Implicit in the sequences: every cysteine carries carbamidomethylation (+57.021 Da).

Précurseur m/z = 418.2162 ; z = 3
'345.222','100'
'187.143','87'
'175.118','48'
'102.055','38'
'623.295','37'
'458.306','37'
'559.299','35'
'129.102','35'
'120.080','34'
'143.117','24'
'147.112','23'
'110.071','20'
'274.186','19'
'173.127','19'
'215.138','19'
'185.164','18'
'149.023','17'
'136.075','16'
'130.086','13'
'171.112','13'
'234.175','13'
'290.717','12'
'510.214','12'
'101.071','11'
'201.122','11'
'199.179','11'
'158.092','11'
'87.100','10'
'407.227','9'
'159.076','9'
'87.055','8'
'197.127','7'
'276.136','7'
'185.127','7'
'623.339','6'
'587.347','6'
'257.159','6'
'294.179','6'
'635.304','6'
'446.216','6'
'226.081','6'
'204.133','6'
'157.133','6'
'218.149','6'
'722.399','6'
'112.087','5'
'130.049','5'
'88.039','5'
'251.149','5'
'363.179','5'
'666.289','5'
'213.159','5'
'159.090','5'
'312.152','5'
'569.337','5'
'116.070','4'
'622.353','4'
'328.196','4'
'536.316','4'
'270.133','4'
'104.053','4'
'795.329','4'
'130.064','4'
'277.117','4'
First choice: M[Oxidation]KFENELAVR - 99%
Modifications: oxidation on M1 | Chemical formula: C54H89N15O17S | Theoretical neutral mass: 1251.6282 Da | Precursor mass error: -1.1 ppm | Share of listed intensity explained: 37% | Bond coverage: 6 of 9 | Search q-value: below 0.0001 | Protein's organism: Sparus aurata | Residues whose order the peaks leave open: M1-K2, F3-N5
Fragment annotation:
87.055,immonium N
102.055,immonium E
104.053,immonium M
112.087,immonium R-NH3
120.080,immonium F
158.092,y1-NH3
175.118,y1
257.159,y2-NH3
274.186,y2
276.136,b2
294.179,y5^2
328.196,y3-NH3
345.222,y3
458.306,y4
569.337,y5-H2O
587.347,y5
666.289,b5
795.329,b6

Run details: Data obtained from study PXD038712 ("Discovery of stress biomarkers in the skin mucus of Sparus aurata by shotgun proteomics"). Taxon: Sparus aurata. The sample: material: skin mucus; treatment: hypoxia. Peptides were produced with trypsin as the protease. Run on Q Exactive.